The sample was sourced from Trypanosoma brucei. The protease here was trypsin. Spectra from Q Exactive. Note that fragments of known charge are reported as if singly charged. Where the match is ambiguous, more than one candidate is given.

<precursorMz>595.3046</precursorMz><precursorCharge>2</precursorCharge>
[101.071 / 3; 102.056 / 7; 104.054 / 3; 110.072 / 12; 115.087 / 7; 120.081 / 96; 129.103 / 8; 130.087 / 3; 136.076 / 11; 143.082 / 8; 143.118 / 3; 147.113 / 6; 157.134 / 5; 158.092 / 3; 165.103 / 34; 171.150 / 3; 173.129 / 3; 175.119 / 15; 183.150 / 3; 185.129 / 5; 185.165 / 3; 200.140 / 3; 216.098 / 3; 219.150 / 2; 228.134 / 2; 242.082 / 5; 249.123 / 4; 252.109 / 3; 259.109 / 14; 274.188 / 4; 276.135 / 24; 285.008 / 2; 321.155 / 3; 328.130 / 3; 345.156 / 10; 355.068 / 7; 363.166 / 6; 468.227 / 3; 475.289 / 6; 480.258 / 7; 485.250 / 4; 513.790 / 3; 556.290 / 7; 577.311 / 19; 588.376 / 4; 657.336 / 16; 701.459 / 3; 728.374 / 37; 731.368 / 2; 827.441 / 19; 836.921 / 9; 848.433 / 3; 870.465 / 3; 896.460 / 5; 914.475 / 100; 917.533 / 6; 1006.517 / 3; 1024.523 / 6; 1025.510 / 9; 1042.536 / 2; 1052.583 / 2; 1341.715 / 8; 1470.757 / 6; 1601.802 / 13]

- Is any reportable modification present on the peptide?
  No, nothing to report.

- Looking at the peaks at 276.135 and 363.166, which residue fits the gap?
  The peaks are 87.031 apart, matching serine (S) with residue mass 87.032.

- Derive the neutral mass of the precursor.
  1188.595 Da. Working: subtract the proton mass 1.00728 from the m/z, then multiply by 2.

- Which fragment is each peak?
  175.119 (y1) | 485.250 (y3) | 556.290 (y4) | 657.336 (y5) | 728.374 (y6) | 827.441 (y7) | 914.475 (y8) | 1042.536 (y9) | 276.135 (b2) | 363.166 (b3) | 158.092 (y1-NH3) | 321.155 (y2-NH3) | 468.227 (y3-NH3) | 896.460 (y8-H2O) | 1024.523 (y9-H2O) | 1025.510 (y9-NH3) | 259.109 (b2-NH3) | 345.156 (b3-H2O) | 216.098 (internal QS) | 101.071 (imm. Q) | 120.081 (imm. F) | 136.076 (imm. Y)

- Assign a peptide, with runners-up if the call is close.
  FQSVATAFYR (prob. 0.99)

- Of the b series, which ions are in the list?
  b2 and b3.

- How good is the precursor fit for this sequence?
  The error is +1.6 ppm relative to the theoretical m/z of 595.3037.

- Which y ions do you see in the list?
  y1, y3, y4, y5, y6, y7, y8 and y9.

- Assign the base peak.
  mz=914.475; ion=y8; description=the last 8 residues (SVATAFYR), charge 1+